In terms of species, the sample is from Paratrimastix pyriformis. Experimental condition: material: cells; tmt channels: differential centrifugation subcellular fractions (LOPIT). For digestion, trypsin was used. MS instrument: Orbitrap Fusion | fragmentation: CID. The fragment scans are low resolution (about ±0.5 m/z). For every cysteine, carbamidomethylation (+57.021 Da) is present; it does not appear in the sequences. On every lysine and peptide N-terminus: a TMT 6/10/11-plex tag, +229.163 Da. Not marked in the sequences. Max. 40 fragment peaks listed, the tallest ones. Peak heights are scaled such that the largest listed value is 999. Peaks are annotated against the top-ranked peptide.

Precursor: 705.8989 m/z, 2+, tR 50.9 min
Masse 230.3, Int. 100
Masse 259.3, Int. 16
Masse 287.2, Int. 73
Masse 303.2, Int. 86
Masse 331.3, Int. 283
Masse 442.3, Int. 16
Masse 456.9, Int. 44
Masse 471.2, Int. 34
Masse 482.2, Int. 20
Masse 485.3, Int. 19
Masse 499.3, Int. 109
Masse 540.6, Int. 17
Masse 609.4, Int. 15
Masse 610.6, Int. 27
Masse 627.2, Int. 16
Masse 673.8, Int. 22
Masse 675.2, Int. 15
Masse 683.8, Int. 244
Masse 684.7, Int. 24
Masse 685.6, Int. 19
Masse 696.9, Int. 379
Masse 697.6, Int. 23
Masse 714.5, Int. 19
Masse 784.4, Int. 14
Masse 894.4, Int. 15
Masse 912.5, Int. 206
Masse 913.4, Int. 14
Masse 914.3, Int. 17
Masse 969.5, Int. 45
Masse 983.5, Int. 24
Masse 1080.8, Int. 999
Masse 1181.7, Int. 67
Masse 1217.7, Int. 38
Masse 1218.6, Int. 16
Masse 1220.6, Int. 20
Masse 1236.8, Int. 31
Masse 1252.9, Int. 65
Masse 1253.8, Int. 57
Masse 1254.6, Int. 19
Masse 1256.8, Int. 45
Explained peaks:
303.2 → a1
331.3 → b1
442.3 → y4
456.9 → y9(2+)
471.2 → a3
499.3 → y5 or b3
696.9 → parent-H2O(2+)
912.5 → y9 or b7
969.5 → b8
983.5 → y10
1236.8 → b11
Proposed peptide: TPAPTSQGPVAR
Certainty: secure
Molecular formula: C58[13C]4H104N17[15N]O19; Error: +0.2 ppm; Explained intensity: 38%; Cleavages seen: 5 of 11; Protein's organism: Paratrimastix pyriformis